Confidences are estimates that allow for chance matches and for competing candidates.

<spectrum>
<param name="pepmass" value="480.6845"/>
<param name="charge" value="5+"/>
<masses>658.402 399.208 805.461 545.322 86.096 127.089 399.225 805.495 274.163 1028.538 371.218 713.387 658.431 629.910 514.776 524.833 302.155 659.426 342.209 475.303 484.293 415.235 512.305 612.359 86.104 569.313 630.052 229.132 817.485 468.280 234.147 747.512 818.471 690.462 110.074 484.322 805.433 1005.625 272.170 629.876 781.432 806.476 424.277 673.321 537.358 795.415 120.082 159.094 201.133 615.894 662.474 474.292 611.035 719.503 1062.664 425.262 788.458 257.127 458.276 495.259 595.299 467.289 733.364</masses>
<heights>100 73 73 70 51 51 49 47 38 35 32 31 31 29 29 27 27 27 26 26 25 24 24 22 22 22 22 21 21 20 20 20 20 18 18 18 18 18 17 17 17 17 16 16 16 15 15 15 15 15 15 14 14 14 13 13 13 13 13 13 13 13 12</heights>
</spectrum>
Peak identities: y2 +SK 234.147; y6 713.387; y9 +SDL 1028.538; y9^2 514.776; y16^3 611.035; b4 399.208; b6 +LG 569.313; b9^2 +PIR 468.280; b5-NH3 495.259; internal-PIRIPL 690.462; L/I immonium 86.096; H immonium 110.074
Peptide: RQGGLGPIRIPLLSDLTHQISK
P(correct): 90%
PTMs: none
Formula: C106H183N33O30
Calculated monoisotopic mass: 2398.3809 Da
Bond coverage: 6 of 21
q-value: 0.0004
Source protein: Peroxiredoxin-4 (PRDX4, Q13162)
Protein positions: 165-186
Taxon: Homo sapiens
Neutral mass: 2398.386 Da
Stretches of unproven order: R1-G4, L5-G6, P7-R9, I10-L13, S14-L16, T17-I20, S21-K22

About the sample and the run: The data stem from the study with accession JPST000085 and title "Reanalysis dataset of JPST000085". Sample from Homo sapiens. Cleavage enzyme: trypsin. Mass spectrometer: TripleTOF 5600.